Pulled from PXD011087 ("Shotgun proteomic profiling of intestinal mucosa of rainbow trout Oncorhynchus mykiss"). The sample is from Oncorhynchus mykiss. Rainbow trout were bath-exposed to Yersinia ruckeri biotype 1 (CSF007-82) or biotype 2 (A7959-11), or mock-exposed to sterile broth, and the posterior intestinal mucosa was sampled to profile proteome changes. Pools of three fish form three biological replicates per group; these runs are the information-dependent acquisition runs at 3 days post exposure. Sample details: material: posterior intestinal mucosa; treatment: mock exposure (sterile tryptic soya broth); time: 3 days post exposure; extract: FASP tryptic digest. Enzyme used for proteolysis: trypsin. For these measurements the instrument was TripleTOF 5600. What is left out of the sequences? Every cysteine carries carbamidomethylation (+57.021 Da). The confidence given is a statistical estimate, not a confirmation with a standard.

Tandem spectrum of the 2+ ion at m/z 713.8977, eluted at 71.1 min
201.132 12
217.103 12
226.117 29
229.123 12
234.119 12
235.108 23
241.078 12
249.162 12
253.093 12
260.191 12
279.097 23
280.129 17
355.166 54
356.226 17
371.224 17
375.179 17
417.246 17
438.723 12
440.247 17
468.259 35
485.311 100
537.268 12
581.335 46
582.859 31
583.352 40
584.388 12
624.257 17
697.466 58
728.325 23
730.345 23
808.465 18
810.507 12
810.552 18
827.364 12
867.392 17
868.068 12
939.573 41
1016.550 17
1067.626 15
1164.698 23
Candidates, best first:
1) DFPGAEIIVPQIK (confidence 99%)
Modified residues: none; Formula: C67H107N15O19; Calculated mass: 1425.7868 Da; Precursor error: -4.1 ppm; Explained intensity: 50%; Bonds covered: 7 of 12; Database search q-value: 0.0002; Observed mass: 1425.781 Da; Order taken from the database: D1-F2, G4-A5, P10-K13
Assigned peaks:
201.132 12 n/a
217.103 12 n/a
226.117 29 n/a
229.123 12 n/a
234.119 12 n/a
235.108 23 a2
241.078 12 n/a
249.162 12 n/a
253.093 12 n/a
260.191 12 n/a
279.097 23 n/a
280.129 17 n/a
355.166 54 internal PGAE
356.226 17 n/a
371.224 17 y3-NH3
375.179 17 n/a
417.246 17 n/a
438.723 12 n/a
440.247 17 n/a
468.259 35 n/a
485.311 100 y4
537.268 12 n/a
581.335 46 internal PGAEII
582.859 31 y11^2
583.352 40 n/a
584.388 12 y5
624.257 17 n/a
697.466 58 y6
728.325 23 n/a
730.345 23 b7
808.465 18 n/a
810.507 12 n/a
810.552 18 y7
827.364 12 n/a
867.392 17 n/a
868.068 12 n/a
939.573 41 y8
1016.550 17 n/a
1067.626 15 y10
1164.698 23 y11